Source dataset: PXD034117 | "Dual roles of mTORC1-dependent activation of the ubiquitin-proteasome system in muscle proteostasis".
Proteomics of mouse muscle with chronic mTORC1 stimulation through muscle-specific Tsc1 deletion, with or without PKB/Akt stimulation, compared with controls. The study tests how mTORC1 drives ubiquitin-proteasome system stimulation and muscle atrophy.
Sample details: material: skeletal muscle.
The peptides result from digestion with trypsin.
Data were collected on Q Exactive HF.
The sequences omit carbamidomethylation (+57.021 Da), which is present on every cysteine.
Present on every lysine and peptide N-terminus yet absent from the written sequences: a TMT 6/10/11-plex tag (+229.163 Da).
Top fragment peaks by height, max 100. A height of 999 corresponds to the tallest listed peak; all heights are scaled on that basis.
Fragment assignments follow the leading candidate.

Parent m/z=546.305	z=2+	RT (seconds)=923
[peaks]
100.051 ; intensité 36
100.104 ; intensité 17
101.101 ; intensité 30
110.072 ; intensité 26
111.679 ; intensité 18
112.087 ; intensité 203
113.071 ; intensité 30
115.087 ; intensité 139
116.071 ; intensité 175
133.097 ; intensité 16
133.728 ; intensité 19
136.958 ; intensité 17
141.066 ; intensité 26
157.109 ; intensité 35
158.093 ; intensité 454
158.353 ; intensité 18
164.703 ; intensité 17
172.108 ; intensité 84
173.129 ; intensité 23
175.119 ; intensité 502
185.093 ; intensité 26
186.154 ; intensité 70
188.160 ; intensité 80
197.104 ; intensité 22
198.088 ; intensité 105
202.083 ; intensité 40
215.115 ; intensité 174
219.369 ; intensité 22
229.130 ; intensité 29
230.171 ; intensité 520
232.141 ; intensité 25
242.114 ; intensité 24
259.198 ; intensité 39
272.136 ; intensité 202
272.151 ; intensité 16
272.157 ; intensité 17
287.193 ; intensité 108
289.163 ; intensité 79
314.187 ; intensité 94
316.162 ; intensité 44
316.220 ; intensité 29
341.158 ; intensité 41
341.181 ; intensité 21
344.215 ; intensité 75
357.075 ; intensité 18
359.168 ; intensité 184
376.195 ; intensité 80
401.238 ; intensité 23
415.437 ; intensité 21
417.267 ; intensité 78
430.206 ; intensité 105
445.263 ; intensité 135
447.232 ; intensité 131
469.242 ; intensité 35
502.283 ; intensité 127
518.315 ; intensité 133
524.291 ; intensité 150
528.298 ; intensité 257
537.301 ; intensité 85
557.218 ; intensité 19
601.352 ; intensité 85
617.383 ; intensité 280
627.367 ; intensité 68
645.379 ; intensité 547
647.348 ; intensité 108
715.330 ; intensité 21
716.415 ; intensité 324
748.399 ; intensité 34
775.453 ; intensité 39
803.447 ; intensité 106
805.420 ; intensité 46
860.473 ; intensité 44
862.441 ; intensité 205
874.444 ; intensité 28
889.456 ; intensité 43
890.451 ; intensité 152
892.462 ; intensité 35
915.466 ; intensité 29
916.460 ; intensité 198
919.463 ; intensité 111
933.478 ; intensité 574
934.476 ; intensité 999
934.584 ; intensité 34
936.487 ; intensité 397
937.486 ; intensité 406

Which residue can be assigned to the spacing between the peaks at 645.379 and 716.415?
The difference is 71.036, which corresponds to alanine (A), residue mass 71.037.

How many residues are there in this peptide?
10 residues.

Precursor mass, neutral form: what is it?
The value is 1090.595 Da, the product of (m/z − 1.00728) and 2.

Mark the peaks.
112.087 = immonium R-NH3 | 157.109 = y1-H2O | 158.093 = y1-NH3 | 175.119 = y1 | 202.083 = int(SGG) | 215.115 = y2-NH3 | 230.171 = cleaved tag | 232.141 = y2 | 259.198 = a1 | 272.136 = y3-NH3 | 287.193 = b1 | 289.163 = y3 | 316.220 = a2 | 344.215 = b2 | 359.168 = y4-NH3 | 376.195 = y4 | 417.267 = a3 | 430.206 = y5-NH3 | 445.263 = b3 | 447.232 = y5 | 528.298 = b4-H2O | 537.301 = p-H2O 2+ | 617.383 = a5 | 627.367 = b5-H2O | 645.379 = b5 | 647.348 = y7 | 716.415 = b6 | 748.399 = y8 | 775.453 = a7 | 803.447 = b7 | 805.420 = y9 | 860.473 = b8

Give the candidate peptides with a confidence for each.
GGTTVASGGR - 99%